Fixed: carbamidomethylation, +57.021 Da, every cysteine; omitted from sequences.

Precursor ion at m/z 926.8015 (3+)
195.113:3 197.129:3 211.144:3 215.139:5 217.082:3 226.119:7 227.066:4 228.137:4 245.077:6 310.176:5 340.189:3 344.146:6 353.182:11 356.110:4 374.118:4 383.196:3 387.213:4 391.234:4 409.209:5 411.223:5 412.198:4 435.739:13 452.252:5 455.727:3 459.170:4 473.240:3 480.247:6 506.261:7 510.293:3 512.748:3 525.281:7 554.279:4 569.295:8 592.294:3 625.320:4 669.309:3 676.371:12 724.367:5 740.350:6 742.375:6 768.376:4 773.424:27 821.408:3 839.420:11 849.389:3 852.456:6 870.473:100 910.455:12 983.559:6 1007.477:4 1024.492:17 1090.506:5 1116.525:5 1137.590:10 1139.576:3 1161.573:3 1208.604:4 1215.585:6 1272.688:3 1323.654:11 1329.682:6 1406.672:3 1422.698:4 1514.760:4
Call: APLEVDDVANLADVEDEIPPPVDAFK
How sure: confident
Molecular formula: C124H192N28O44
Theoretical neutral mass: 2777.3647 Da
Precursor mass error: +6.5 ppm
Bonds covered: 16 of 25
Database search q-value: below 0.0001
Neutral mass: 2777.383 Da
Order not fixed by the main ion series: A1-E4, E15-E17, P21-V22, D23-K26
Marked peaks:
mz,ion
480.247,y4
676.371,y6
773.424,y7
387.213,y7++
870.473,y8
435.739,y8++
983.559,y9
821.408,y15++
411.223,b4
510.293,b5
625.320,b6
740.350,b7
839.420,b8
910.455,b9
1024.492,b10
1137.590,b11
1208.604,b12
1323.654,b13
1422.698,b14
852.456,y8-H2O
1007.477,b10-NH3
195.113,internal PP
197.129,internal PV
211.144,internal PL
217.082,internal ED-CO
227.066,internal ED-H2O
228.137,internal NL
245.077,internal ED
340.189,internal PLE
344.146,internal EVD
356.110,internal EDE-H2O
374.118,internal EDE
383.196,internal PVDA
391.234,internal PPPV
409.209,internal PPVD
506.261,internal PPPVD
669.309,internal PLEVDD

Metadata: Digestion: trypsin. Fragmentation method: HCD.